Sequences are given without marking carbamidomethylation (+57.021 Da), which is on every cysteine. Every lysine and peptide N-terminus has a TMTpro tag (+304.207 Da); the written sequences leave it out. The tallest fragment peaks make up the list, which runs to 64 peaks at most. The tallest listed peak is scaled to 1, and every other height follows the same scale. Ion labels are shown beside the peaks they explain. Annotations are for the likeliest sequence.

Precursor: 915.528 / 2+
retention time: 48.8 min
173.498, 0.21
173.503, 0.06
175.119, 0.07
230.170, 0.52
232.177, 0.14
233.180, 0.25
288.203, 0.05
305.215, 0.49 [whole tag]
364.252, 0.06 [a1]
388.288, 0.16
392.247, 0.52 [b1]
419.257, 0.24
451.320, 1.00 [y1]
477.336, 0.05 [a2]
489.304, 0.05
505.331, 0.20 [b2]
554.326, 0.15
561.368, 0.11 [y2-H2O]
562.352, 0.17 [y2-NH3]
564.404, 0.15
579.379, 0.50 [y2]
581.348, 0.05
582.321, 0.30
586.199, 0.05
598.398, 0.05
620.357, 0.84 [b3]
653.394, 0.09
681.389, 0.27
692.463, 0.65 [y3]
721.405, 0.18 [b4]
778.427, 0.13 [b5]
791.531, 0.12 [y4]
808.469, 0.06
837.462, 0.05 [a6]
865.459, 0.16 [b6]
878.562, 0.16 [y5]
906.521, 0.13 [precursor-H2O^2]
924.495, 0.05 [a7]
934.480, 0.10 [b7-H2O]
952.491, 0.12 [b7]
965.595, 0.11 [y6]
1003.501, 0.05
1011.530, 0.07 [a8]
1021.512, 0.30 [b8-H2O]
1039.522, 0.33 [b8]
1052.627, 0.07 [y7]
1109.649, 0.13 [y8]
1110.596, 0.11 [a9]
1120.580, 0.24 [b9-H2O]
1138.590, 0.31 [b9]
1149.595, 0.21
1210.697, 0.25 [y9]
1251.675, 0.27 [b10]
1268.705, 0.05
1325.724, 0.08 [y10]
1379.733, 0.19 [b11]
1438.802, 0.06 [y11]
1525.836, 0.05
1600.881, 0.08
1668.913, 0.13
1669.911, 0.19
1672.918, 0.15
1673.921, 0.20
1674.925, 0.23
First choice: SLDTGSSSVLQK, probability 99%
Mods: only the fixed ones
Intensity explained: 66%
Bonds covered: 11 of 11
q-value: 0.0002
Residues the ladder does not order: none

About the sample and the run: The sample derives from Rattus norvegicus. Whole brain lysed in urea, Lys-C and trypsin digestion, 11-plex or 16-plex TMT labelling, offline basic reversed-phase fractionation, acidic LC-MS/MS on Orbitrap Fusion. Sample details: material: whole brain. Digestion: trypsin. Mass spectrometer: Orbitrap Fusion. Fragmentation method: HCD.